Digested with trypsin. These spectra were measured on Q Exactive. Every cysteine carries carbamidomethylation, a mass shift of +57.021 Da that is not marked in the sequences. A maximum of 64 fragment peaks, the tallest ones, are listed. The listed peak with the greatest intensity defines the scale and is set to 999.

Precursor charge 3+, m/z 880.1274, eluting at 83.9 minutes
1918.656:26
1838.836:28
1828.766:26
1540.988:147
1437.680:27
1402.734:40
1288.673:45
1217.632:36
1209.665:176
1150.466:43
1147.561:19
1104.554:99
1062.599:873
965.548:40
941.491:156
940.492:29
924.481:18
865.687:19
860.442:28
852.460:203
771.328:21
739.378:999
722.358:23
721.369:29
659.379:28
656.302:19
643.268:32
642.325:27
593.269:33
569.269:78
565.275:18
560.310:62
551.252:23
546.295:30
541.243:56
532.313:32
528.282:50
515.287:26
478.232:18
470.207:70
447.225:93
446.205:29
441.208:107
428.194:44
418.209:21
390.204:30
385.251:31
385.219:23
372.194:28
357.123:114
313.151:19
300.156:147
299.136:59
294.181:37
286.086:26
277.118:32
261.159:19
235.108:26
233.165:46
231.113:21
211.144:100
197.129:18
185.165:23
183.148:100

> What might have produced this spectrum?
GIEFLVDSPTNQQFPIIPNSFFK (99%)

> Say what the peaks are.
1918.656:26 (none)
1838.836:28 (none)
1828.766:26 (none)
1540.988:147 (none)
1437.680:27 (none)
1402.734:40 (none)
1288.673:45 (none)
1217.632:36 (none)
1209.665:176 (y10)
1150.466:43 (none)
1147.561:19 (none)
1104.554:99 (none)
1062.599:873 (y9)
965.548:40 (y8)
941.491:156 (none)
940.492:29 (none)
924.481:18 (none)
865.687:19 (none)
860.442:28 (none)
852.460:203 (y7)
771.328:21 (none)
739.378:999 (y6)
722.358:23 (y6-NH3)
721.369:29 (y6-H2O)
659.379:28 (b6)
656.302:19 (none)
643.268:32 (none)
642.325:27 (y5)
593.269:33 (internal PNSFF)
569.269:78 (internal PTNQQ)
565.275:18 (none)
560.310:62 (b5)
551.252:23 (none)
546.295:30 (none)
541.243:56 (none)
532.313:32 (a5)
528.282:50 (y4)
515.287:26 (none)
478.232:18 (none)
470.207:70 (none)
447.225:93 (b4)
446.205:29 (internal PNSF)
441.208:107 (internal PTNQ)
428.194:44 (none)
418.209:21 (none)
390.204:30 (internal IEF)
385.251:31 (none)
385.219:23 (none)
372.194:28 (internal IEF-H2O)
357.123:114 (none)
313.151:19 (y5-NH3 2+)
300.156:147 (b3)
299.136:59 (internal PNS)
294.181:37 (y2)
286.086:26 (none)
277.118:32 (internal EF)
261.159:19 (internal FL)
235.108:26 (internal SF)
233.165:46 (internal FL-CO)
231.113:21 (none)
211.144:100 (internal PI)
197.129:18 (none)
185.165:23 (none)
183.148:100 (internal PI-CO)

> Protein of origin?
Aminotransferase class V-fold PLP-dependent enzyme (FUT82_07715, A0A0B7GV82, Treponema phagedenis), residues 278 to 300.